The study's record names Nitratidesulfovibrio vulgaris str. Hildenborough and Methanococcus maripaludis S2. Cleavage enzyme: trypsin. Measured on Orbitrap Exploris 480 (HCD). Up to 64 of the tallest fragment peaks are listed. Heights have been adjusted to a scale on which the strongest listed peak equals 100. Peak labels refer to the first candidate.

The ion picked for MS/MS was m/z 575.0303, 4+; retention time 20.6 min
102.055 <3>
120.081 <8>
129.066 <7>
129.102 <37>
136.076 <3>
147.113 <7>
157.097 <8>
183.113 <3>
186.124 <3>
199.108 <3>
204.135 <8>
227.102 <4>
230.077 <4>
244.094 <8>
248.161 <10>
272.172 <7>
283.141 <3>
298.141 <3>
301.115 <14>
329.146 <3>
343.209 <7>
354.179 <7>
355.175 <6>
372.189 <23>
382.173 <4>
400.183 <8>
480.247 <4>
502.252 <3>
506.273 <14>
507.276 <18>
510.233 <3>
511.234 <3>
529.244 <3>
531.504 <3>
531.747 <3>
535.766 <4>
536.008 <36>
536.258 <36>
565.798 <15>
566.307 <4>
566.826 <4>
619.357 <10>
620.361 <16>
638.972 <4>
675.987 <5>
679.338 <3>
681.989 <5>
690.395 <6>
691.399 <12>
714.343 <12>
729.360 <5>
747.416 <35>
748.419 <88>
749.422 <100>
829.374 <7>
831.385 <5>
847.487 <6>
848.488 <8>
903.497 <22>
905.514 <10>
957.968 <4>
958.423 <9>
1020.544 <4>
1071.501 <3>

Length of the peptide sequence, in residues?
It contains 21 residues.

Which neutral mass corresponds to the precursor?
Take the m/z, subtract 1.00728, multiply what remains by 4, and you get 2296.092 Da.

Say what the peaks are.
- 147.113: y(1)+ +K
- 204.135: y(2)+ +G
- 480.247: y(4)+ +FE
- 829.374: y(7)+ +GYE
- 958.423: y(8)+ +E
- 1071.501: y(9)+ +I
- 536.258: y(9)++
- 679.338: y(12)++ +ASK
- 957.968: y(17)++
- 638.972: y(17)+++
- 681.989: y(18)+++ +E
- 714.343: y(19)+++ +P
- 536.008: y(19)++++
- 157.097: b(2)+ +GV
- 186.124: y(2)-H2O+
- 129.102: a(2)+
- 354.179: internal KEN-H2O
- 372.189: internal KEN
- 102.055: immonium E
- 120.081: immonium F
- 136.076: immonium Y

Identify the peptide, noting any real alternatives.
GVPEGKENEASKIEGYEFEGK, 0.99